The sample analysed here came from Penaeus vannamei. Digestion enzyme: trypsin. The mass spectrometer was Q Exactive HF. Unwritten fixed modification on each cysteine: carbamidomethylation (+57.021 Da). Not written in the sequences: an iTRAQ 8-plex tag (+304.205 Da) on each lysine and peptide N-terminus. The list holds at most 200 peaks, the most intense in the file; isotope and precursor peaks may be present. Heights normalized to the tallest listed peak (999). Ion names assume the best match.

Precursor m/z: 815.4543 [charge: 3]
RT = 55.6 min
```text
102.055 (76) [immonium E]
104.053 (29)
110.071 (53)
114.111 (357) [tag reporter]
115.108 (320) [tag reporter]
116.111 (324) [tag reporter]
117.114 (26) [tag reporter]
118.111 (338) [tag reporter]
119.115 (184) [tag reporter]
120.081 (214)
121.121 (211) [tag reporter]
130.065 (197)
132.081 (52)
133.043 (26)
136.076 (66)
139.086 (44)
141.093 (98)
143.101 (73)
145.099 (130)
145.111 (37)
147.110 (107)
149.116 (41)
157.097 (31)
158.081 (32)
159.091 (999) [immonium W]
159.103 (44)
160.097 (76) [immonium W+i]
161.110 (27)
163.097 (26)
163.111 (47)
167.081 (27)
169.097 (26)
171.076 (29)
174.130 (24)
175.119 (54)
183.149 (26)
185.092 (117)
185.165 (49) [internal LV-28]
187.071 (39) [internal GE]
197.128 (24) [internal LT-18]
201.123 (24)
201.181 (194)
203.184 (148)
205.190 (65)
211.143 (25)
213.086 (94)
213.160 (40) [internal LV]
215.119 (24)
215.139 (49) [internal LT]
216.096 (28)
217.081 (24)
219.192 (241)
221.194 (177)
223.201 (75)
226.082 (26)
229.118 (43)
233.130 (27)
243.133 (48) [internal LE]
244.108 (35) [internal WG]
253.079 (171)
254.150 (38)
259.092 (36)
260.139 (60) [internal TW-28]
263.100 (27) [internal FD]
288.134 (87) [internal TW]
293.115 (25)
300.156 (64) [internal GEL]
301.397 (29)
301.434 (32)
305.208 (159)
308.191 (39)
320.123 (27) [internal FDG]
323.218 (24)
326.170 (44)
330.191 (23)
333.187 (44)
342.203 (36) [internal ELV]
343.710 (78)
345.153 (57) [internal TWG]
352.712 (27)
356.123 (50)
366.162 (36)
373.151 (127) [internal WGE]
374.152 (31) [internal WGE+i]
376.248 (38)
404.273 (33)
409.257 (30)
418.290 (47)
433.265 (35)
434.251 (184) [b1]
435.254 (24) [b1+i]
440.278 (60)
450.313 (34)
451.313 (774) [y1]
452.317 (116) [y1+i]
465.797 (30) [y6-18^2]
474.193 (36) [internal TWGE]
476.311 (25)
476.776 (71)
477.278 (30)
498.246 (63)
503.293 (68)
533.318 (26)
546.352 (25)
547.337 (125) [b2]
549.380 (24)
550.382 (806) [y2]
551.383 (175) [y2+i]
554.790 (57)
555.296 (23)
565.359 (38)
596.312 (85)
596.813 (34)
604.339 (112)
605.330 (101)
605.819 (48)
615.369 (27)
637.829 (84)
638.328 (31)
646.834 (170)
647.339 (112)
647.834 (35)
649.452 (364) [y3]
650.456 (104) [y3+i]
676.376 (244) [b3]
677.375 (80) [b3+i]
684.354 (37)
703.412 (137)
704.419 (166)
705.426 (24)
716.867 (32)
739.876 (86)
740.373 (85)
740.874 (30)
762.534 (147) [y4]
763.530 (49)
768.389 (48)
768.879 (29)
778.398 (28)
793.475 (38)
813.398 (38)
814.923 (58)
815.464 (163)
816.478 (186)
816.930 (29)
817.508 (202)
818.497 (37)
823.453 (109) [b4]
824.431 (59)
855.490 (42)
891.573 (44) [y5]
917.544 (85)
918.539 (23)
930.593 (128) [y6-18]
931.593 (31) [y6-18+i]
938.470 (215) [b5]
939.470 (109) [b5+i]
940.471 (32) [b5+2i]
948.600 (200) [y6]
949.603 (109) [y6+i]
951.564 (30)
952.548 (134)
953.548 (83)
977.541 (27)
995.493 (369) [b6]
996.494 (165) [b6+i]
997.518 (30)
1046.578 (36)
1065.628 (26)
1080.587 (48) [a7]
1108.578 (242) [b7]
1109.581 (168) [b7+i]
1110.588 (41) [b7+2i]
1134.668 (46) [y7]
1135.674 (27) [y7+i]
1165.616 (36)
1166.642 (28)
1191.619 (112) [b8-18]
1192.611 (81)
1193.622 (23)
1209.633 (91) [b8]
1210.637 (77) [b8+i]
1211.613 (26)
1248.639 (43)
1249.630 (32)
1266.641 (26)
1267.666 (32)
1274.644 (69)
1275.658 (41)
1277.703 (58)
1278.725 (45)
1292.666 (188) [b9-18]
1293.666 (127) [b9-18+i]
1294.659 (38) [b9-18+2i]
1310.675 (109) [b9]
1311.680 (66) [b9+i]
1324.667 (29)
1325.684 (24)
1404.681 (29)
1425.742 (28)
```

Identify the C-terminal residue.
Residue: lysine (K).

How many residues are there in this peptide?
Its length is 16 residues.

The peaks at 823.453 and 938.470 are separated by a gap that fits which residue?
gap=115.017; residue=aspartate (D); residue mass=115.027

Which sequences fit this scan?
ELEFDGLTTWGELVVK 99%

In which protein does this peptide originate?
Dipeptidase (C7M84_002357, A0A423TR38), residues 314 to 329.

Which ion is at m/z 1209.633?
The m/z 1209.633 peak is b8, meaning the first 8 residues (ELEFDGLT), charge 1+.

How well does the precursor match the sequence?
m/z (calc) = 815.4559; error = -2.0 ppm.